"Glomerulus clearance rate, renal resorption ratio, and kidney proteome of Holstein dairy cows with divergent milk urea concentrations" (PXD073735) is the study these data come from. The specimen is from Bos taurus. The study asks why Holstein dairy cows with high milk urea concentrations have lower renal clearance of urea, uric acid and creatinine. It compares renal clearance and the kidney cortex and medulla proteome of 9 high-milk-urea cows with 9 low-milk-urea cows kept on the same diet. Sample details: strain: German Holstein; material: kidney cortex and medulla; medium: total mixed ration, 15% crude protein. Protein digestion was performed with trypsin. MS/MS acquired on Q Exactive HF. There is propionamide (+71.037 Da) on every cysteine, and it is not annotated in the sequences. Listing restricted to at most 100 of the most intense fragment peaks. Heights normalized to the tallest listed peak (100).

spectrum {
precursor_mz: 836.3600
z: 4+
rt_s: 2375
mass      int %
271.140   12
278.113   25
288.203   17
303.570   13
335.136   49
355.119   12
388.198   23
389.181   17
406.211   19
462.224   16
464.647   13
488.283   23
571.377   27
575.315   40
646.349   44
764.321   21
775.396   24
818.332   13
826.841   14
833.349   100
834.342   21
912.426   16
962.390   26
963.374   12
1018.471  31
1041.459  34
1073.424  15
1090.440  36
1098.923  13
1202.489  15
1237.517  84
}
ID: TAM[Oxidation]STPHVAEPAENEQDEQDENGAEASAELR
Estimated probability: 60%
Not ruled out: n/a
Labelled peaks:
288.203,y2
488.283,y4
575.315,y5
646.349,y6
775.396,y7
388.198,y7++
912.426,b9
1041.459,b10
1090.440,b20-NH3++